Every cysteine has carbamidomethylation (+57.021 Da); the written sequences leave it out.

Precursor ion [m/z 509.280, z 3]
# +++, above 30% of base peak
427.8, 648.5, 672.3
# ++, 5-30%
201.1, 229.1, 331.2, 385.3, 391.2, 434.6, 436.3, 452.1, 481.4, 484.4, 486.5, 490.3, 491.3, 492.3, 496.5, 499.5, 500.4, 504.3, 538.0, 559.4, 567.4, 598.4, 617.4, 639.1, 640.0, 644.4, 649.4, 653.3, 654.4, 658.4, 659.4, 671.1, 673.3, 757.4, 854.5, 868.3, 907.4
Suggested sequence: (+26)-SGPLAGYPVVDLGVR
Assignment confidence: 30%
Alternative assignments: none found
Precursor neutral mass: 1524.818 Da
Annotated peaks:
427.8: y8++
672.3: b7
658.4: y6
491.3: b6-H2O
559.4: y5
331.2: y3
484.4: b10++
598.4: b12++
385.3: b8++
434.6: b9++
854.5: y8
538.0: y10++
673.3: b7 isotope
659.4: y6 isotope
757.4: y7

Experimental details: The digest was prepared with trypsin. Mass spectrometer used: LTQ Orbitrap Velos. Fragment masses are of low resolution, good to about 0.5 m/z.